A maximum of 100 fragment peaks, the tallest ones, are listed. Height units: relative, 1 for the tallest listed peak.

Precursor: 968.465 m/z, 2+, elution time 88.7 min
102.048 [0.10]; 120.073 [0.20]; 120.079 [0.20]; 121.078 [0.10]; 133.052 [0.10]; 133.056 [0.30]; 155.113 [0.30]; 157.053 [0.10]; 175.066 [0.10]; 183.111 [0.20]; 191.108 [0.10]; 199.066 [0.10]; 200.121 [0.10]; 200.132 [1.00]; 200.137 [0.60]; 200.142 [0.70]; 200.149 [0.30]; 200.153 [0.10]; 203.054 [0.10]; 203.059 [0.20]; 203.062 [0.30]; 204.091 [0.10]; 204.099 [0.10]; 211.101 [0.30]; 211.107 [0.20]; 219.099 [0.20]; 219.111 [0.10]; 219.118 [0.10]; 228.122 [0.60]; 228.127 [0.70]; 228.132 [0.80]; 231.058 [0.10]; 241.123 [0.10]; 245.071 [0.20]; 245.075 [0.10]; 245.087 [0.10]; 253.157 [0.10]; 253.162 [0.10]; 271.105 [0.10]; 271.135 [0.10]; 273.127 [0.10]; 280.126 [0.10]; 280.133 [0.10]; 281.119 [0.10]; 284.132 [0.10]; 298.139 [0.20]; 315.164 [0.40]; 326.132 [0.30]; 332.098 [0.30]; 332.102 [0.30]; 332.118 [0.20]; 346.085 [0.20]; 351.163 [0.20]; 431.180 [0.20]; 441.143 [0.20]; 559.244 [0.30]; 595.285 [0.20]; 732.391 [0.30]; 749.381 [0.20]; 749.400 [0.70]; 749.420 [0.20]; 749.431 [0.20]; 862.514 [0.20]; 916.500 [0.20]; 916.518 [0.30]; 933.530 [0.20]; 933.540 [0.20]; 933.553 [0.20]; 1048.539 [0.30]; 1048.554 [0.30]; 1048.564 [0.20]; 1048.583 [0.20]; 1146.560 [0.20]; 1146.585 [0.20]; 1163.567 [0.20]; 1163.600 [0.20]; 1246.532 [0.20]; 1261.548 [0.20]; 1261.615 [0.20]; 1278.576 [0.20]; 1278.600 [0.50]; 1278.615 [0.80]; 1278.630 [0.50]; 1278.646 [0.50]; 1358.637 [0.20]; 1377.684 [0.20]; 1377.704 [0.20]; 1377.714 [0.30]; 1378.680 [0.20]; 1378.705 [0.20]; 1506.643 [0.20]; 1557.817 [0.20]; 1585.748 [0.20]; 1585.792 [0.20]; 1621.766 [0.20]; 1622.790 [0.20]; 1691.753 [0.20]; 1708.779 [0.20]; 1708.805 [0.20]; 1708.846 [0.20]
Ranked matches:
- NLSDEVDDDALRELFAN, probability 99%
Elemental formula: C81H126N22O33; Monoisotopic mass: 1934.8858 Da; Matched intensity: 29%; Bond coverage: 10 of 16; Precursor neutral mass: 1934.915 Da; Order not fixed by the main ion series: N1-L2, D4-E5, A10-L11, R12-L14, A16-N17
Peak identities:
120.079  immonium F
200.137  a2
204.099  y2
211.107  b2-NH3
228.132  b2
298.139  b3-NH3
315.164  b3
351.163  y3
431.180  internal SDEV
559.244  b5
749.400  y6
916.500  y8-NH3
933.530  y8
1048.539  y9
1146.560  y10-NH3
1163.567  y10
1261.548  y11-NH3
1278.600  y11
1377.684  y12
1378.680  y12 13C
1585.748  b14
1621.766  y14
1691.753  y15-NH3
1708.779  y15

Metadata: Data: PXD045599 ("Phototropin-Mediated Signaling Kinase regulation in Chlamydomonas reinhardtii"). This sample is of Chlamydomonas reinhardtii origin. Cleavage enzyme: trypsin. The peptides were measured on TripleTOF 5600.